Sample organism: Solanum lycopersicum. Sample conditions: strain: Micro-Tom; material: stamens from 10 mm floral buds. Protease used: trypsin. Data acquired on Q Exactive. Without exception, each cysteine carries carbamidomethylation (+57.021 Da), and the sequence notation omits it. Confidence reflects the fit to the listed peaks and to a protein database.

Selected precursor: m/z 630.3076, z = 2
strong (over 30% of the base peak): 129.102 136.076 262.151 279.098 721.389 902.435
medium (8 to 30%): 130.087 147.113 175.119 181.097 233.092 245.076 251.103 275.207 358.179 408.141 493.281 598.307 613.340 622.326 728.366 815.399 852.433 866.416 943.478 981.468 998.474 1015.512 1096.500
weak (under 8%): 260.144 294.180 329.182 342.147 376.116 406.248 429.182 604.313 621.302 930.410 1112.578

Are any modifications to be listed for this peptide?
Yes, the peptide bears oxidation on M1.

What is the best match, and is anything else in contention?
M(ox)PISSDLNNPR
Assignment confidence: confident
Other candidates: none in contention

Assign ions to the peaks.
  175.119 y(1) +R
  613.340 y(5)
  728.366 y(6) +D
  815.399 y(7) +S
  902.435 y(8) +S
  1015.512 y(9) +I
  1112.578 y(10) +P
  358.179 b(3) +M(ox)PI
  181.097 b(2)-CH4SO
  294.180 b(3)-CH4SO
  598.307 precursor-CH4SO(2+)
  621.302 precursor-H2O(2+)
Likely co-fragmented peptide: YDEMVESMKK [z=2] - y(1) 147.113, y(2) 275.207, b(2) 279.098, y(3) 406.248, b(3) 408.141, y(4) 493.281, y(5) 622.326, y(6) 721.389, y(7) 852.433, y(8) 981.468, y(9) 1096.500